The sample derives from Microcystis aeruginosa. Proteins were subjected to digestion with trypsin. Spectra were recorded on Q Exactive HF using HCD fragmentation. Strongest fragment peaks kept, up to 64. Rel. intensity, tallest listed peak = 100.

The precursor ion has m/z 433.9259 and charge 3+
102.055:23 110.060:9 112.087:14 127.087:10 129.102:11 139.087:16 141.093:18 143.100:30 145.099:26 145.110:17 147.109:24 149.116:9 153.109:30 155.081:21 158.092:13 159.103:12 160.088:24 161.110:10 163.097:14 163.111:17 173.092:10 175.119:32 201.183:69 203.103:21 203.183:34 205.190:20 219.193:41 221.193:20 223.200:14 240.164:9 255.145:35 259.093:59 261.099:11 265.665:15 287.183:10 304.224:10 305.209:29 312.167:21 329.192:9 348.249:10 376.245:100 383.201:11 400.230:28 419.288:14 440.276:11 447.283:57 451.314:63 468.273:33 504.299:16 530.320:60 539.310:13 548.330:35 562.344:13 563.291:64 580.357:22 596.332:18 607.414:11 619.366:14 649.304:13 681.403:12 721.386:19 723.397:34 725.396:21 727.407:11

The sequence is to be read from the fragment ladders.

The neutral mass of the precursor (m/z 433.9259, 3+) is 1298.756 Da.

In the y series, reading runs from the C-terminus and begins at water plus a proton (19.018):
y1 451.314: +432.296 = K(+304.21)
y2 580.357: +129.043 = E
y3 681.403: +101.046 = T
Taking the last y ion from MH+ leaves 618.36 = a gap that could be Q + W, after taking off the terminal +304.21

The b ions, taken from the N-terminus, build up from a proton (1.007):
b1 376.245: +375.238 = A with the terminal +304.21
b2 447.283: +71.038 = A
b3 548.330: +101.047 = T
b4 619.366: +71.036 = A
Last b -> MH+ - H2O (whole peptide): 662.39 = a gap that this step does not resolve

The assignment is (itraq8)-AATATEK(itraq8), and calculation gives its mass as 1298.766 Da.

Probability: 0.99
What each peak is: [(376.25, "b1"), (451.31, "y1"), (530.32, "b3-H2O"), (447.28, "b2"), (548.33, "b3"), (305.21, "tag ion"), (102.06, "immonium E"), (580.36, "y2"), (619.37, "b4"), (419.29, "a2"), (562.34, "y2-H2O"), (681.40, "y3"), (348.25, "a1")]